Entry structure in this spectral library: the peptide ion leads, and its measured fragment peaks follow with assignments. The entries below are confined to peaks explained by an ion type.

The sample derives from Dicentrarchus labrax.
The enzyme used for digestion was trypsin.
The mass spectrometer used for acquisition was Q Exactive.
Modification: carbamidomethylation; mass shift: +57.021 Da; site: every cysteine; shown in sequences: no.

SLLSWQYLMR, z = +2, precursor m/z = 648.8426
101.0714 10 immonium Q
104.0532 4 immonium M
136.0757 25 immonium Y
158.0925 4 y1-NH3
159.0917 22 immonium W
173.1285 100 a2
175.1189 23 y1
183.1127 6 b2-H2O
201.1233 73 b2
306.1593 7 y2
314.2060 6 b3
315.1448 5 internal WQ
419.2434 11 y3
582.3066 23 y4
693.3390 4 y5-NH3
710.3675 32 y5
896.4458 32 y6
965.4708 5 y7-H2O
983.4758 56 y7
1096.5602 22 y8
Match confidence: near certain

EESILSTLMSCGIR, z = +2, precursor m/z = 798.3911
173.1286 18 internal SI-CO
175.1189 20 y1
199.1806 8 internal IL-CO
201.1233 15 internal SI
217.0817 3 internal ES
227.1751 3 internal IL
231.0975 10 a2
241.0823 14 b2-H2O
259.0928 14 b2
314.2072 4 internal SIL
328.1141 33 b3-H2O
345.2239 6 y3
346.1247 18 b3
431.2132 7 a4
441.1981 28 b4-H2O
459.2094 8 b4
505.2542 11 y4
544.2977 3 a5
554.2820 5 b5-H2O
572.2915 4 b5
592.2853 23 y5
723.3271 38 y6
836.4131 25 y7
937.4591 29 y8
1024.4907 100 y9
1119.5714 5 y10-H2O
1137.5739 50 y10
1250.6616 8 y11
1337.6938 8 y12
Match confidence: near certain

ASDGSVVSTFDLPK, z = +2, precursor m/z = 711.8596
120.0810 25 immonium F
129.1024 48 y1-H2O
130.0864 16 y1-NH3
131.0815 22 a2
141.0659 13 b2-H2O
147.1127 26 y1
159.0765 23 b2
187.1075 9 internal SV
201.1234 18 internal DL-CO
203.0659 9 internal SD
226.1188 14 internal GSV-H2O
226.1549 22 y2-H2O
229.1182 8 internal DL
242.0771 21 internal SDG-H2O
244.1290 8 internal GSV
244.1655 97 y2
256.0925 18 b3-H2O
260.0878 36 internal SDG
331.1255 11 b4
357.2495 27 y3
359.1558 8 internal DGSV
364.1486 13 internal TFD
400.1458 23 b5-H2O
418.1562 13 b5
451.1817 24 internal STFD
472.2769 15 y4
499.2136 22 b6-H2O
619.3447 13 y5
720.3945 17 y6
807.4238 97 y7
906.4922 100 y8
1005.5636 27 y9
1092.5850 9 y10
1149.6101 11 y11
Match confidence: near certain